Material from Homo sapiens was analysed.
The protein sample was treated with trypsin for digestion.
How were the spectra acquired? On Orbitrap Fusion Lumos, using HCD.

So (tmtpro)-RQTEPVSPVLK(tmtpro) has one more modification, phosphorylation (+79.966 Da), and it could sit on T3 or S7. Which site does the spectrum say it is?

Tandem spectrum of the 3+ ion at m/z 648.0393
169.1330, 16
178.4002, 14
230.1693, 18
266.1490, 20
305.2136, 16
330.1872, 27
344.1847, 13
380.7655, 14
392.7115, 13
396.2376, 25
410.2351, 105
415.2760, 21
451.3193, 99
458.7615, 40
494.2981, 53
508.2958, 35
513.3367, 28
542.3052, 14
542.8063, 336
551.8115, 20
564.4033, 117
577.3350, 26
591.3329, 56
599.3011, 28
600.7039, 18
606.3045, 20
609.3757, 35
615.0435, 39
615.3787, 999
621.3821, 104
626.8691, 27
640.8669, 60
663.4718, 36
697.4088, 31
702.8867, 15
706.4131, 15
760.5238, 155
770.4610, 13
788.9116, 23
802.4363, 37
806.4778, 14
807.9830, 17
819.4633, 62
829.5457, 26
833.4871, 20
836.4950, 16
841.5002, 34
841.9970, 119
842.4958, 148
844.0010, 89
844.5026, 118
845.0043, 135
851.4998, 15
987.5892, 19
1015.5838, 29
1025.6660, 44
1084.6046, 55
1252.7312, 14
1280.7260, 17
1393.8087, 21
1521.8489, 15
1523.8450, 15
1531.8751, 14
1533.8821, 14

The modification is placed on S7, which gives (tmtpro)-RQTEPVS(ph)PVLK(tmtpro). Agreement with b(4)^2 at 410.2351, b(5)^2 at 458.7615 and b(4) at 819.4633 is found for S7 but not for T3.

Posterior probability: 0.99
Assignments: y(1) at 451.3193 | y(2) at 564.4033 | y(3) at 663.4718 | y(4) at 760.5238 | y(4)^2 at 380.7655 | b(4) at 819.4633 | b(4)^2 at 410.2351 | b(5)^2 at 458.7615 | b(6) at 1015.5838 | b(6)^2 at 508.2958 | y(5)-H3PO4 at 829.5457 | y(5)-H3PO4^2 at 415.2760 | y(7)-H3PO4 at 1025.6660 | y(7)-H3PO4^2 at 513.3367 | b(4)-NH3 at 802.4363 | b(7)-H3PO4 at 1084.6046 | b(7)-H3PO4^2 at 542.8063 | b(8)-H3PO4^2 at 591.3329 | b(9)-H3PO4 at 1280.7260 | b(9)-H3PO4^2 at 640.8669 | b(10)-H3PO4 at 1393.8087 | b(10)-H3PO4^2 at 697.4088 | a(6) at 987.5892 | precursor-H3PO4^3 at 615.3787 | tag ion at 305.2136